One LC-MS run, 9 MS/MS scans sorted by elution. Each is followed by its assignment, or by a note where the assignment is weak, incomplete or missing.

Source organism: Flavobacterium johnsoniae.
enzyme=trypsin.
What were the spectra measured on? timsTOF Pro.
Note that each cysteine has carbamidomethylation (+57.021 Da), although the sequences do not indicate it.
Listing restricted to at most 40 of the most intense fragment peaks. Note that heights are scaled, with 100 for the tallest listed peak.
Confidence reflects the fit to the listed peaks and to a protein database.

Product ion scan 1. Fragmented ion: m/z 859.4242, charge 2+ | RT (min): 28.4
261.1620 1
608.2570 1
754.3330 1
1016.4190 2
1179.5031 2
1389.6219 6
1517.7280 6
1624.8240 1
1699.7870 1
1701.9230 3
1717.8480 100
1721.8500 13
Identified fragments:
m/z 754.3330: y6
m/z 1016.4190: y8
m/z 1179.5031: y9
m/z 1389.6219: y11
m/z 1517.7280: y12
Sequence: LSKPLYFDSYNENK
P(correct): 0.90
Other candidates: -
Bond coverage: 5 of 13

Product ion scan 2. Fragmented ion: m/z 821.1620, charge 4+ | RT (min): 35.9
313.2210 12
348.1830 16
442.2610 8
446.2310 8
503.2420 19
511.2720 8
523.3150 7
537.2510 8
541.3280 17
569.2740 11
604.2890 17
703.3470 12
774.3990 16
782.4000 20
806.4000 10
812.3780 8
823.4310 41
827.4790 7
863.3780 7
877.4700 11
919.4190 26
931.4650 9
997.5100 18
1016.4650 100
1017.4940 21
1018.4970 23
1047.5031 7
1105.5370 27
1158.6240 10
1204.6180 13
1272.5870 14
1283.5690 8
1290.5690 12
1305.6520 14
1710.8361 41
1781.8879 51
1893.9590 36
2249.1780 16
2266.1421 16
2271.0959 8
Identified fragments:
m/z 919.4190: y9
m/z 1016.4650: y10
m/z 782.4000: b14^2+
m/z 1710.8361: b15
m/z 1781.8879: b16
m/z 997.5100: b18^2+
m/z 2266.1421: b21
m/z 1204.6180: b10-H2O
Sequence: AYLYDNKKPEAAAQFALVNGTPGGTSSYGYK
P(correct): 0.60
Other candidates: anything else, 0.40

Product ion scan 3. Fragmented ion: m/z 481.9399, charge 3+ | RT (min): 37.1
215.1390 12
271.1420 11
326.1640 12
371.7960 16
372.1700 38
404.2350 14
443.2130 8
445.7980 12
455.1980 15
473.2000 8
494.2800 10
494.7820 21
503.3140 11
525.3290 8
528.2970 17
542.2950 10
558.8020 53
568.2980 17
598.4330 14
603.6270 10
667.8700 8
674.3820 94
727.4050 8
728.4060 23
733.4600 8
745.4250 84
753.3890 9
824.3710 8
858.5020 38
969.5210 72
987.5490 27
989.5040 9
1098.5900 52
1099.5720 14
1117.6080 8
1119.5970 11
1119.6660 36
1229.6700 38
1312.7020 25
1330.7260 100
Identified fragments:
m/z 503.3140: y4
m/z 674.3820: y6
m/z 745.4250: y7
m/z 858.5020: y8
m/z 987.5490: y9
m/z 494.2800: y9^2+
m/z 558.8020: y10^2+
m/z 1229.6700: y11
m/z 1330.7260: y12
m/z 215.1390: b2
m/z 727.4050: y7-H2O
m/z 728.4060: y7-NH3
m/z 969.5210: y9-H2O
m/z 1098.5900: y10-H2O
m/z 1099.5720: y10-NH3
m/z 1312.7020: y12-H2O
m/z 568.2980: b5-H2O
m/z 271.1420: internal-NGV
m/z 443.2130: internal-EEIA
Sequence: LTLEEIANGVEKK
P(correct): 0.99
Other candidates: -
Bond coverage: 8 of 12 | Taxon: Flavobacterium johnsoniae

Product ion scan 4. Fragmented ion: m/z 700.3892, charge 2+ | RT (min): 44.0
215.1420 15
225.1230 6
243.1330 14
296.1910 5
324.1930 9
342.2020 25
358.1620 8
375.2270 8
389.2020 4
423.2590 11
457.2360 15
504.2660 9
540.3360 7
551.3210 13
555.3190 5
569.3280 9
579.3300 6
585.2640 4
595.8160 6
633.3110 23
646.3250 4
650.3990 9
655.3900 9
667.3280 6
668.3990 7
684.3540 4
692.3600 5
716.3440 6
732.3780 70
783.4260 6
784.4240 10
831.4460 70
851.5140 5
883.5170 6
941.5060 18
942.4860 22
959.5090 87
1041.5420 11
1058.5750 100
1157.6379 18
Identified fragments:
m/z 375.2270: y3
m/z 504.2660: y4
m/z 633.3110: y5
m/z 732.3780: y6
m/z 831.4460: y7
m/z 959.5090: y8
m/z 1058.5750: y9
m/z 1157.6379: y10
m/z 579.3300: y10^2+
m/z 243.1330: b2
m/z 342.2020: b3
m/z 569.3280: b5
m/z 668.3990: b6
m/z 941.5060: y8-H2O
m/z 942.4860: y8-NH3
m/z 1041.5420: y9-NH3
m/z 225.1230: b2-H2O
m/z 324.1930: b3-H2O
m/z 423.2590: b4-H2O
m/z 551.3210: b5-H2O
m/z 215.1420: a2
m/z 358.1620: internal-VEE
Sequence: ELVVQVVEEVEK
P(correct): 0.99
Other candidates: -
Bond coverage: 8 of 11

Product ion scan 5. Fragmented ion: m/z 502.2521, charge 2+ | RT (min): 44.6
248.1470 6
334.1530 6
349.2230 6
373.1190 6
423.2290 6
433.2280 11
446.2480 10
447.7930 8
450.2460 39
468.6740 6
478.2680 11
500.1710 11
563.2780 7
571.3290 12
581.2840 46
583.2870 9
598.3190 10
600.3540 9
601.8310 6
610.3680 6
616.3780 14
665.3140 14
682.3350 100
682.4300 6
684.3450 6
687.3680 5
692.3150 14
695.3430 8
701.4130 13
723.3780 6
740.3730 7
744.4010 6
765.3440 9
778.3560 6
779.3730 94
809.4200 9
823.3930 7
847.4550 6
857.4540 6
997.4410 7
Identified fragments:
m/z 450.2460: y3
m/z 581.2840: y4
m/z 682.3350: y5
m/z 779.3730: y6
m/z 423.2290: b4
m/z 433.2280: y3-NH3
m/z 563.2780: y4-H2O
m/z 665.3140: y5-NH3
Sequence: (-17.03)-QLPTMFQR
P(correct): 0.99
Other candidates: -
Bond coverage: 4 of 7 | Taxon: Flavobacterium johnsoniae

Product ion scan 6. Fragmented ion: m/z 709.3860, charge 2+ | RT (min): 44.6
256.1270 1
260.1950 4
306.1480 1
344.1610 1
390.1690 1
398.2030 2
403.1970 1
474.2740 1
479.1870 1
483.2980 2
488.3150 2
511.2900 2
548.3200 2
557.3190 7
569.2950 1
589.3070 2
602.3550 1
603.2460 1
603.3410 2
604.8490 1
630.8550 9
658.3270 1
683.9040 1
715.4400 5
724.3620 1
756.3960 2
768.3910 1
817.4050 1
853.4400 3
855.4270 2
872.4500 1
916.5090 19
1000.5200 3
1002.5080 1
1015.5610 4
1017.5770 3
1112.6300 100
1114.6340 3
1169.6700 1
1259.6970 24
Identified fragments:
m/z 260.1950: y2
m/z 488.3150: y4
m/z 602.3550: y5
m/z 715.4400: y6
m/z 916.5090: y8
m/z 1015.5610: y9
m/z 1112.6300: y10
m/z 1259.6970: y11
m/z 306.1480: b3
m/z 403.1970: b4
m/z 589.3070: b6
m/z 398.2030: internal-PVSN
m/z 511.2900: internal-PVSNL
Sequence: SAFPVSNLNLDIK
P(correct): 0.99
Other candidates: -
Bond coverage: 9 of 12

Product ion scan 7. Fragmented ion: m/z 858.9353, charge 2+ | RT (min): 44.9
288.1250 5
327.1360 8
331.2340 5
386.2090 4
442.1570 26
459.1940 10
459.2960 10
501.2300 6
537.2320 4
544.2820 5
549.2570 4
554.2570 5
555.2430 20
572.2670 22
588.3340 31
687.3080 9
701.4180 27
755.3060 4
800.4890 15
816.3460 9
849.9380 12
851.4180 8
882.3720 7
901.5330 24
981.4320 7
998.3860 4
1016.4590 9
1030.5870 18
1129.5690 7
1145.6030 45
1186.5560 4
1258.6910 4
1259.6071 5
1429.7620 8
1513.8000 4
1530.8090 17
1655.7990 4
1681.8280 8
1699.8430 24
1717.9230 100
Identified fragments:
m/z 331.2340: y3
m/z 459.2960: y4
m/z 588.3340: y5
m/z 701.4180: y6
m/z 800.4890: y7
m/z 901.5330: y8
m/z 1030.5870: y9
m/z 1145.6030: y10
m/z 1258.6910: y11
m/z 1429.7620: y13
m/z 1530.8090: y14
m/z 572.2670: b6
m/z 687.3080: b7
m/z 816.3460: b8
m/z 1016.4590: b10
m/z 1513.8000: y14-NH3
m/z 327.1360: b4-H2O
m/z 442.1570: b5-NH3
m/z 554.2570: b6-H2O
m/z 555.2430: b6-NH3
m/z 849.9380: prec-H2O^2+
Sequence: DATGNLDETVIEQIAK
P(correct): 0.99
Other candidates: -
Bond coverage: 11 of 15 | Taxon: Flavobacterium johnsoniae

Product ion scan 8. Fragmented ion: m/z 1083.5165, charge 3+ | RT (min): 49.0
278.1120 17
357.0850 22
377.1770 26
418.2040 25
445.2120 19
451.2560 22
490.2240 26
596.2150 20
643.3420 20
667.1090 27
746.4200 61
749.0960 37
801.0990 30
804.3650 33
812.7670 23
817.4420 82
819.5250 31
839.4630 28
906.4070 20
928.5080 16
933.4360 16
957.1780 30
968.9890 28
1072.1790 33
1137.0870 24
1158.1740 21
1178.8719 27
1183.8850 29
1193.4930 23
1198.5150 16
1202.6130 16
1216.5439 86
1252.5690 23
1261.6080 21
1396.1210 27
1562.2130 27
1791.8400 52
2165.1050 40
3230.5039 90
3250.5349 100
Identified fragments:
m/z 746.4200: y7
m/z 817.4420: y8
m/z 1202.6130: y12
m/z 418.2040: b4
m/z 1198.5150: b11
Sequence: FGNVGSYNMDLDPTLTTYGGDNVASNSGILR
P(correct): 0.60
Other candidates: anything else, 0.40

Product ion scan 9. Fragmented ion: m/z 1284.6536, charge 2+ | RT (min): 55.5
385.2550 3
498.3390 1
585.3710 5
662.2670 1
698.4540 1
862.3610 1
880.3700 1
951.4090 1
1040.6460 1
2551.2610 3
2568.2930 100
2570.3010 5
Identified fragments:
m/z 385.2550: y3
m/z 498.3390: y4
m/z 585.3710: y5
m/z 698.4540: y6
m/z 1040.6460: y10
m/z 662.2670: b7
m/z 880.3700: b9
m/z 951.4090: b10
m/z 862.3610: b9-H2O
m/z 2568.2930: prec
Sequence: ATGTDTDAFAYSNGGVASALISLPLR
P(correct): 0.90
Other candidates: -
Bond coverage: 8 of 25